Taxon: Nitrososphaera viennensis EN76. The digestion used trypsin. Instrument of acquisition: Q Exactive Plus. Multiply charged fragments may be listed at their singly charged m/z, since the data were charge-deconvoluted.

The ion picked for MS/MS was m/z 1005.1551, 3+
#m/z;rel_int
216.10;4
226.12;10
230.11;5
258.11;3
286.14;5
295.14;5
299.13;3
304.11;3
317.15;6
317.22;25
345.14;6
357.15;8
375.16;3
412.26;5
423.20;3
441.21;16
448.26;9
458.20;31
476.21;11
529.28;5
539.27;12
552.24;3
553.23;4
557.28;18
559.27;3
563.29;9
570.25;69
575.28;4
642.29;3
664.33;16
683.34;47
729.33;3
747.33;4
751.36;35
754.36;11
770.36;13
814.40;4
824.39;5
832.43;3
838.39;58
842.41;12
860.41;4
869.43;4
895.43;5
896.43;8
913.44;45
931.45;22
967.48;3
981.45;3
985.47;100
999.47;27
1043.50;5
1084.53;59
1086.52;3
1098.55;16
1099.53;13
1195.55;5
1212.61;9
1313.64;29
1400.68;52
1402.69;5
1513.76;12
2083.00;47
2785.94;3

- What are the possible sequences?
  * TSWTVGDLAPGASQEISTQVFSSTDMIGK	0.99

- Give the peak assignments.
  317.22  y3
448.26  y4
563.29  y5
664.33  y6
751.36  y7
838.39  y8
985.47  y9
1084.53  y10
1212.61  y11
1313.64  y12
1400.68  y13
1513.76  y14
2083.00  y20
375.16  b3
476.21  b4
575.28  b5
747.33  b7
860.41  b8
931.45  b9
357.15  b3-H2O
458.20  b4-H2O
557.28  b5-H2O
842.41  b8-H2O
913.44  b9-H2O
999.47  p-NH3 3+
216.10  int SQ
226.12  int APG
230.11  int TQ
258.11  int QE
286.14  int GDL
299.13  int STQ-H2O
304.11  int STD
317.15  int STQ
345.14  int SQE
441.21  int PGASQ
570.25  int PGASQE

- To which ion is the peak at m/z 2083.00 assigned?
  m/z 2083.00 corresponds to y20, i.e. the last 20 residues (PGASQEISTQVFSSTDMIGK), charge 1+.

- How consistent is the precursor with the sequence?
  The expected m/z is 1005.1535, making the error +1.6 ppm.

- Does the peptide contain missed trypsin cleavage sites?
  It has none.

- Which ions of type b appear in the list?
  b3, b4, b5, b7, b8 and b9.